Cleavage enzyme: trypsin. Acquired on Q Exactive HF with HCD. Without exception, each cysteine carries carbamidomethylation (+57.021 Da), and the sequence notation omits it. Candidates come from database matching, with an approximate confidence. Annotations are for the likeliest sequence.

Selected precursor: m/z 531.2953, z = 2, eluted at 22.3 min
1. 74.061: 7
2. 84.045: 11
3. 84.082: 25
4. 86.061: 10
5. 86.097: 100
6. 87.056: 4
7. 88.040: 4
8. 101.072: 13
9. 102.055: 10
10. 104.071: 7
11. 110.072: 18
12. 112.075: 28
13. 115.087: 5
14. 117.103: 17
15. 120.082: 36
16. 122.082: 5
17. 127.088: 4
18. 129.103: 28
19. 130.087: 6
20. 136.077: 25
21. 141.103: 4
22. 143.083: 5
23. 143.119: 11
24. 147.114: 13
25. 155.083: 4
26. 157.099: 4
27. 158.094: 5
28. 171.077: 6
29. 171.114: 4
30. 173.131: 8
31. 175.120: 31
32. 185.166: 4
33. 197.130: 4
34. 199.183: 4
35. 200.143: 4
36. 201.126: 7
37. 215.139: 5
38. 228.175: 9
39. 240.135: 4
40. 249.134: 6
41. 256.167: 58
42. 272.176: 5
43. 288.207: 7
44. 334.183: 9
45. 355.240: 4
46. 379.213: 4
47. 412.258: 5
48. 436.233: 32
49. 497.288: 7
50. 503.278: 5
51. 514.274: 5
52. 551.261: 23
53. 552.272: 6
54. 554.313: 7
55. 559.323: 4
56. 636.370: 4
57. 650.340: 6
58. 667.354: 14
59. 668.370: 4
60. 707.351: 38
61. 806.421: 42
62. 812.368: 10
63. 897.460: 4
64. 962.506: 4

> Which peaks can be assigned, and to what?
mz,ion
175.120,y1
650.340,y6
707.351,y7
806.421,y8
962.506,y10
157.099,b2
256.167,b3
355.240,b4
412.258,b5
158.094,y1-NH3
129.103,a2
228.175,a3
143.119,internal GL-CO
171.114,internal GL
74.061,T immonium
86.097,L/I immonium

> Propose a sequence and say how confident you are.
VGVVGLGTM(ox)GR - high, 95%

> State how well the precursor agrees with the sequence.
Error +5.8 ppm vs. calculated m/z 531.2922.

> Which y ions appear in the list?
y1, y6, y7, y8 and y10.

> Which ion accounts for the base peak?
It is L/I immonium at m/z 86.097: the immonium ion of leucine or isoleucine.